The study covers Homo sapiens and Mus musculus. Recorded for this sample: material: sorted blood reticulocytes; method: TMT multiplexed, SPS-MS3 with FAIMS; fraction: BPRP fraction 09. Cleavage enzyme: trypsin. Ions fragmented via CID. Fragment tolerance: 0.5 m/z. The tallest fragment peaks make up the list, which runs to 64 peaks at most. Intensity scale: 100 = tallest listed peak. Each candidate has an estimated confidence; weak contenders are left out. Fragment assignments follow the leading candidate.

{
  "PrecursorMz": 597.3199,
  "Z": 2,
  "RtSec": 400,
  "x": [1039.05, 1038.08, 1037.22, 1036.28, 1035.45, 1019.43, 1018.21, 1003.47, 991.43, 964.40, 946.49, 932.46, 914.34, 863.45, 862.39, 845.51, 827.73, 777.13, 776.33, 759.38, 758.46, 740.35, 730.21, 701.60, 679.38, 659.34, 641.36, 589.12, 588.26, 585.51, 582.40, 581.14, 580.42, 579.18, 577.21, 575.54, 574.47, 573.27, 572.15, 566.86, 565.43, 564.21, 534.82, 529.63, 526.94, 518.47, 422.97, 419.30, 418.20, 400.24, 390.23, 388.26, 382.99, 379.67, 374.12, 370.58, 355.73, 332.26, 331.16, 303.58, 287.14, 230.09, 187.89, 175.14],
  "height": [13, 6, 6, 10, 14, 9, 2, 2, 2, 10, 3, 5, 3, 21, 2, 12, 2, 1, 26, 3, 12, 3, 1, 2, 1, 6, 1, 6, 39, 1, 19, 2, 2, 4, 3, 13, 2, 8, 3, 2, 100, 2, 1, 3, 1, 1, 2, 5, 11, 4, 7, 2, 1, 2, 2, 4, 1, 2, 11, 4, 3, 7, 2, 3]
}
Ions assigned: 588.26 (prec-H2O++), 776.33 (y(8)), 863.45 (y(9)), 845.51 (b(7)), 758.46 (b(6)), 331.16 (b(1)), 418.20 (b(2)), 1019.43 (b(9)), 390.23 (a(2)), 659.34 (b(5)), 932.46 (b(8)), 400.24 (b(2)-H2O), 740.35 (b(6)-H2O), 572.15 (b(4)), 175.14 (y(1)), 777.13 (y(8) isotope)
Match: [TMT6plex]-TSPGSVSSSR
Estimated probability: 0.99
Other contenders: none
Mods: a TMT 6/10/11-plex tag on the N-terminus
Formula: C45[13C]4H85N14[15N]O19
Calculated mass: 1192.6251 Da
Matched intensity: 37%
Backbone bonds with an ion: 8 of 9
Source protein: Dematin (Dmtn, Q9WV69)
Protein positions: 10-19
Measured neutral mass: 1192.625 Da
Residues the ladder does not order: P3-G4